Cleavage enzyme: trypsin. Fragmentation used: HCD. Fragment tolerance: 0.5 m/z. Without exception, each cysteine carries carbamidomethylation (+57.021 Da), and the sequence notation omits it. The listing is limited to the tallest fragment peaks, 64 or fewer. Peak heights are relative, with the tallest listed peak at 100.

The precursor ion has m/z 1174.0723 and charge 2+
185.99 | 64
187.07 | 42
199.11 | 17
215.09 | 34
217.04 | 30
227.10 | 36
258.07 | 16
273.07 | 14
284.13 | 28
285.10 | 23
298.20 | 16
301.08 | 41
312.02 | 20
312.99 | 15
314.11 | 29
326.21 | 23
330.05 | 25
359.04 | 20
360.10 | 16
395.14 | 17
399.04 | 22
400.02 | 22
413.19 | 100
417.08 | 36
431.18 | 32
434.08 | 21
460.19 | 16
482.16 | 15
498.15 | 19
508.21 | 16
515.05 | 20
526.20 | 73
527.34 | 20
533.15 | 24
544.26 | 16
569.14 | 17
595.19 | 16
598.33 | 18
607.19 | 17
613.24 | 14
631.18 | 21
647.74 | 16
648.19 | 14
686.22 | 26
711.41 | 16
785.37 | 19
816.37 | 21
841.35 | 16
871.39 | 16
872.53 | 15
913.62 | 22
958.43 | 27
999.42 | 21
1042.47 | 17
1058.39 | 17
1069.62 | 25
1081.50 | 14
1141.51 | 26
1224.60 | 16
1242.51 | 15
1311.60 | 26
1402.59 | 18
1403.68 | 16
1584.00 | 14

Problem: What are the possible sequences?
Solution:
1) DTLTISGKPEVTCVVVDVGQDD [confident, 99%]

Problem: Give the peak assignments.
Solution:
217.04: b_2
312.02: b_3-18
330.05: b_3
359.04: y_3-18
413.19: b_4-18
417.08: y_4-17
431.18: b_4
434.08: y_4
515.05: y_5-18
526.20: b_5-18
527.34: b_5-18 13C
533.15: y_5
544.26: b_5
613.24: b_6-18
631.18: b_6 or y_6-17
648.19: y_6
816.37: b_8
1042.47: b_10
1141.51: b_11
1224.60: b_12-18
1242.51: b_12
1402.59: b_13
1403.68: b_13 13C

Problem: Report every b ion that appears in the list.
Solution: b2, b3, b4, b5, b8, b10, b11, b12 and b13.

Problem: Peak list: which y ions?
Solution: y4, y5 and y6.

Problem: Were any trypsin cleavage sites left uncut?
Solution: No.

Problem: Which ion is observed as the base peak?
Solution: Peak at m/z 413.19, assigned b_4-18: the first 4 residues (DTLT), charge 1+ after loss of water.